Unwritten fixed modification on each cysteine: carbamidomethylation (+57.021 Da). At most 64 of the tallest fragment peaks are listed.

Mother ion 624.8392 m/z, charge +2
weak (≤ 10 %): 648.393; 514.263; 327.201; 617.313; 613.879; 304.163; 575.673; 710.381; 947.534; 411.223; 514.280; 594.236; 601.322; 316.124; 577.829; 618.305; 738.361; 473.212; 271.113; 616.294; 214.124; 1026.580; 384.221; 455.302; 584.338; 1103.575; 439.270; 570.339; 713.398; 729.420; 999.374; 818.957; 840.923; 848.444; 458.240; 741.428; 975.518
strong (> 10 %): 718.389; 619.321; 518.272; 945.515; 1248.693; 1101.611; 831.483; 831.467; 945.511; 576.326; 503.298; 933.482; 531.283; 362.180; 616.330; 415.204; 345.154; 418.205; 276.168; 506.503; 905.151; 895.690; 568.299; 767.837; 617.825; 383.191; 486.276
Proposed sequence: FGVNLVTGWQK (confidence 0.99)
PTMs: none; Molecular formula: C59H89N15O15; Matched intensity: 51%; Cleavages seen: 6 of 10; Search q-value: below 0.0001; Source protein: Pyrimidine monooxygenase RutA (rutA, B8H1Q4); Measured neutral mass: 1247.664 Da; Order not shown by the fragments: G2-V3, G8-K11
Matched peaks: 518.272 y4; 619.321 y5; 718.389 y6; 831.467 y7; 945.515 y8; 1101.611 y10; 304.163 b3; 418.205 b4; 531.283 b5; 1026.580 y9-H2O; 514.280 y9-NH3^2; 514.263 b5-NH3; 713.398 b7-H2O; 276.168 a3; 503.298 a5; 616.330 precursor-NH3^2; 327.201 int VNL; 345.154 int TGW; 384.221 int GVNL; 473.212 int TGWQ

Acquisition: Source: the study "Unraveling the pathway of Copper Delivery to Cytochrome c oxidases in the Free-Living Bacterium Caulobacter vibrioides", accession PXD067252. Species sampled: Caulobacter vibrioides NA1000. Sample conditions: strain: NA1000; material: whole cells. The protease here was trypsin. The experiment used timsTOF Pro as its mass spectrometer.